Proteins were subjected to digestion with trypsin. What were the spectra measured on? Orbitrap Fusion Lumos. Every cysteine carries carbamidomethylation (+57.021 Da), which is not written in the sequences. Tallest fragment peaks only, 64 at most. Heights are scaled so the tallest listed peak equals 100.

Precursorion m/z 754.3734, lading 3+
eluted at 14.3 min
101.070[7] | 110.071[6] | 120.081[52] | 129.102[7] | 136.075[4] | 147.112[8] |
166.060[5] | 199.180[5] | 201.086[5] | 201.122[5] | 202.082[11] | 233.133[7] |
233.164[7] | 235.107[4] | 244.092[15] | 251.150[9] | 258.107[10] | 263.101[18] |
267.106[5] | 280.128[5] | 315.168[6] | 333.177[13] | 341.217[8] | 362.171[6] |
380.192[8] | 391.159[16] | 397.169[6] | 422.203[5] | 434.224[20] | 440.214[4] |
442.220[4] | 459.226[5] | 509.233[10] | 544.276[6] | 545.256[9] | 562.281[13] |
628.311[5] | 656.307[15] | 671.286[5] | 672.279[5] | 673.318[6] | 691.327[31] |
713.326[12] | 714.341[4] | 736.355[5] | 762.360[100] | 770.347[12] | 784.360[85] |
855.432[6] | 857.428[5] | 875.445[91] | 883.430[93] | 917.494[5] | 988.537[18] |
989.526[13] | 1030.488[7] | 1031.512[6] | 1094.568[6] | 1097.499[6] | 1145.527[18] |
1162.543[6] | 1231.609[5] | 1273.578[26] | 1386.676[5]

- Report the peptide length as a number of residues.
  20 residues long.

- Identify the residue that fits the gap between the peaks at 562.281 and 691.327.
  The two peaks differ by 129.046; this matches glutamate (E), residue mass 129.043.

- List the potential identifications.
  {"IHEEFGAVFDQLIAEQTGEK": "99%"}

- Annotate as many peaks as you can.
  762.360 (y7), 883.430 (b8), 875.445 (y8), 784.360 (b7), 120.081 (imm(F)), 691.327 (y6), 1273.578 (b11), 434.224 (y4), 988.537 (y9), 1145.527 (b10), 263.101 (FD internal), 391.159 (FDQ internal), 244.092 (DQ internal), 656.307 (b5), 333.177 (y3), 562.281 (y5), 713.326 (b6), 509.233 (b4), 258.107 (EQ internal), 251.150 (b2), 545.256 (y5-17), 147.112 (y1), 380.192 (b3), 1030.488 (b9), 101.070 (imm(Q)), 129.102 (y1-18), 673.318 (y6-18), 544.276 (y5-18), 315.168 (y3-18), 362.171 (VFD internal), 110.071 (imm(H)), 855.432 (a8), 1231.609 (y11), 267.106 (HE internal), 1386.676 (b12), 857.428 (y8-18), 628.311 (a5), 201.086 (AE internal), 442.220 (b8(2+)), 235.107 (FD-28 internal)

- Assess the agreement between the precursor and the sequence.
  theoretical_mz=754.3743; error=-1.2 ppm.